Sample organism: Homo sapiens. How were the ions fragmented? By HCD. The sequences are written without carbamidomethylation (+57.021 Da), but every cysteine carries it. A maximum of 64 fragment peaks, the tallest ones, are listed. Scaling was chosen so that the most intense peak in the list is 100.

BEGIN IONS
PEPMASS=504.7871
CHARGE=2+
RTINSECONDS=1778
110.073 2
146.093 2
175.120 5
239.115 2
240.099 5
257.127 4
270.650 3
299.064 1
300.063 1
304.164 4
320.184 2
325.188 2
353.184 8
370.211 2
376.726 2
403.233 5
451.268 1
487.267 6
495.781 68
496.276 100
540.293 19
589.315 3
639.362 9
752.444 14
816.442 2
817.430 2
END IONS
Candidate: QQLVHVER (near certain)
Modified residues: none; Chemical formula: C43H73N15O13; Calculated mass: 1007.5512 Da; Precursor error: +8.3 ppm; Backbone bonds with an ion: 6 of 7; Source protein: Aspartyl aminopeptidase (DNPEP, Q9ULA0)
Peak assignments:
mz,ion
110.073,imm(H)
175.120,y1
239.115,b2-H2O
240.099,b2-NH3
257.127,b2
270.650,y4^2+
304.164,y2
320.184,y5^2+
353.184,b3-NH3
370.211,b3
376.726,y6^2+
403.233,y3
451.268,b4-H2O
495.781,precursor-H2O^2+
496.276,precursor-NH3^2+
540.293,y4
589.315,b5-NH3
639.362,y5
752.444,y6
816.442,b7-H2O
817.430,b7-NH3